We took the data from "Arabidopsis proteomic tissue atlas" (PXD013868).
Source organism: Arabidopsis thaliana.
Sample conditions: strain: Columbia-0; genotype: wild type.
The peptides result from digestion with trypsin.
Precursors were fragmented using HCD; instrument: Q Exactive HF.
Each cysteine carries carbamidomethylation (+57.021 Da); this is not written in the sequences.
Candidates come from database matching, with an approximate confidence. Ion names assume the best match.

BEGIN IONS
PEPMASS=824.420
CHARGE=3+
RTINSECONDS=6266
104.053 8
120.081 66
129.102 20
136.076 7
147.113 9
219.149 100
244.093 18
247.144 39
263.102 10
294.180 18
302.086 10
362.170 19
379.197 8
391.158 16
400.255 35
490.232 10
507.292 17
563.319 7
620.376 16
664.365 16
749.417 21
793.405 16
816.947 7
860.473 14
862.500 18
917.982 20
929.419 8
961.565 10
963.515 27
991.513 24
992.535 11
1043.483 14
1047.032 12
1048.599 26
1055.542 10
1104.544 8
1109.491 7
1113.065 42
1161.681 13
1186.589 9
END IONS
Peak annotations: 147.113 is y_1 +K; 294.180 is y_2 +F; 507.292 is y_5 +GGV; 620.376 is y_6 +L; 749.417 is y_7 +E; 862.500 is y_8 +L; 961.565 is y_9 +V; 1048.599 is y_10 +S; 1161.681 is y_11 +I; 816.947 is y_16++; 860.473 is y_17++ +S; 917.982 is y_18++ +D; 991.513 is y_19++ +F; 1055.542 is y_20++ +Q; 1113.065 is y_21++ +D; 1186.589 is y_22++ +F; 247.144 is b_2 +VF; 362.170 is b_3 +D; 490.232 is b_4 +Q; 129.102 is y_1-H2O; 1047.032 is y_20-NH3++; 1104.544 is y_21-NH3++; 219.149 is a_2; 244.093 is int. DQ; 263.102 is int. FD; 391.158 is int. FDQ; 120.081 is Imm-F
Candidate sequences: {"VFDQFDSNGDGKISVLELGGVFK": "near certain"}
PTMs: none
Theoretical neutral mass: 2470.2380 Da
Cleavages seen: 16 of 22
Species: Arabidopsis thaliana
Likely also present: MKNNAIVCNIGHFDNEIDMLGLETYPGVK [z=4] - 400.255 is y_4; 563.319 is y_5; 664.365 is y_6; 793.405 is y_7; 963.515 is y_9